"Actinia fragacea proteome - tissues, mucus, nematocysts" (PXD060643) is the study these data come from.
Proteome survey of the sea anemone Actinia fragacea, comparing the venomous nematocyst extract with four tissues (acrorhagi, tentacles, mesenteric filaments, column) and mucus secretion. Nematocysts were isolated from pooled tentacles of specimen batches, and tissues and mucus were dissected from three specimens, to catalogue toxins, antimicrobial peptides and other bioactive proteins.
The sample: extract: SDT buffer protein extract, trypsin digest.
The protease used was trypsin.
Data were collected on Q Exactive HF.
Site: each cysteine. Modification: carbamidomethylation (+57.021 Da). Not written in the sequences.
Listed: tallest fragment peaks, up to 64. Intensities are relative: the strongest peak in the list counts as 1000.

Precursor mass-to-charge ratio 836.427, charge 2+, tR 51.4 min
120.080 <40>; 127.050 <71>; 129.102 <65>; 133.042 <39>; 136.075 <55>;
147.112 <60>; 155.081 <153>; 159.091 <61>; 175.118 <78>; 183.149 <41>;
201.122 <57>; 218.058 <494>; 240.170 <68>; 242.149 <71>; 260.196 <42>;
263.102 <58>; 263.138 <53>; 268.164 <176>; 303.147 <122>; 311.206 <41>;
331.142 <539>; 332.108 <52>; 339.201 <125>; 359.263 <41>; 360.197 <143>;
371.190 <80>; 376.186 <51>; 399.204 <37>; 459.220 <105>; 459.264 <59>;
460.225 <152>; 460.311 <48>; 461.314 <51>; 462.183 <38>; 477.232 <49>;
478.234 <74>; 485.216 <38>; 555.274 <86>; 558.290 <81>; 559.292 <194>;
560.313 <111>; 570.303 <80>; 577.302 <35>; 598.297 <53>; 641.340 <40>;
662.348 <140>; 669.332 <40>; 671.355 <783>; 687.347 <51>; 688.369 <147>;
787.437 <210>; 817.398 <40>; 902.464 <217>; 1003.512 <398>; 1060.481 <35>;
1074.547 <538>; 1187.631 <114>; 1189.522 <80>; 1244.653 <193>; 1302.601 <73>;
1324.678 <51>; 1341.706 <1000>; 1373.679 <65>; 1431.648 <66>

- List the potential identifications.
  1) CGLPGLATDVQTVANR 99%

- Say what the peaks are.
  y1 at 175.12; y3 at 360.20; y4 at 459.26; y5 at 560.31; y6 at 688.37; y7 at 787.44; y8 at 902.46; y9 at 1003.51; y10 at 1074.55; y11 at 1187.63; y12 at 1244.65; y13 at 1341.71; y13++ at 671.36; b2 at 218.06; b3 at 331.14; b5 at 485.22; b6 at 598.30; b7 at 669.33; y13-NH3 at 1324.68; y13-H2O++ at 662.35; a1 at 133.04; a3 at 303.15; a6 at 570.30; a7 at 641.34; int PG at 155.08; int TV at 201.12; int GLA at 242.15; int GLP at 268.16; int PGLA at 339.20; int PGLATD at 555.27

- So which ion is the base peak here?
  m/z 1341.706 is labelled y13, which refers to the last 13 residues (PGLATDVQTVANR), charge 1+.

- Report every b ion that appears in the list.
  b2, b3, b5, b6 and b7.